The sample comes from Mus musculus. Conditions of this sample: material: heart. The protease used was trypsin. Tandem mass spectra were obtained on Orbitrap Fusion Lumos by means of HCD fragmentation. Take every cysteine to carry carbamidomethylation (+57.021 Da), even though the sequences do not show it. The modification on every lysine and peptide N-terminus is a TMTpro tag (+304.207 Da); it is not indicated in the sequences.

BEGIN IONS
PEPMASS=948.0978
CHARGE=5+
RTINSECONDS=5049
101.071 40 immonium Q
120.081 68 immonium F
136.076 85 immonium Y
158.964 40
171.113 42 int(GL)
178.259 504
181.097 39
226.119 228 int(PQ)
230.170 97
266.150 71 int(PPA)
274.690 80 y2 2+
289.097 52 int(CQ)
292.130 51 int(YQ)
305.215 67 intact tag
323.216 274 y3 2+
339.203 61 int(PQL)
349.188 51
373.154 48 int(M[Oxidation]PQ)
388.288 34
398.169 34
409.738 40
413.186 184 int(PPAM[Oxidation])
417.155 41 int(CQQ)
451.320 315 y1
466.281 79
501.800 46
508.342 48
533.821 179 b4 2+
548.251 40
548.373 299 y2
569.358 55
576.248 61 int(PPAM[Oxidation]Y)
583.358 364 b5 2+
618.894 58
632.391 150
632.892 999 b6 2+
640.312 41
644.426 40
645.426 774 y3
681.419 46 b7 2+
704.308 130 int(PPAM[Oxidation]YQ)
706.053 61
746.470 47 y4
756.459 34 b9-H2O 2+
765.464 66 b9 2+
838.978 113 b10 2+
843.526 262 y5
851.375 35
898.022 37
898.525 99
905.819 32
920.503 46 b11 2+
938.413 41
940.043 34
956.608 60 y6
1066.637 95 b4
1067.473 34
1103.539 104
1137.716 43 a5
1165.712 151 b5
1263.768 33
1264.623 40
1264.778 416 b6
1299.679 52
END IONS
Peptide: KAEEVVPPAM[Oxidation]YQFSQYVCQQTGLEM[Oxidation]PQLPTPPK (probable)
Modifications: oxidation on M10 and oxidation on M25 | Molecular formula: C194[13C]21H338N44[15N]6O62S3 | Precursor mass error: +0.1 ppm | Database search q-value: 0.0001 | Taxon: Mus musculus | Order not fixed by the main ion series: K1-E4, P8-A9, Q12-Q27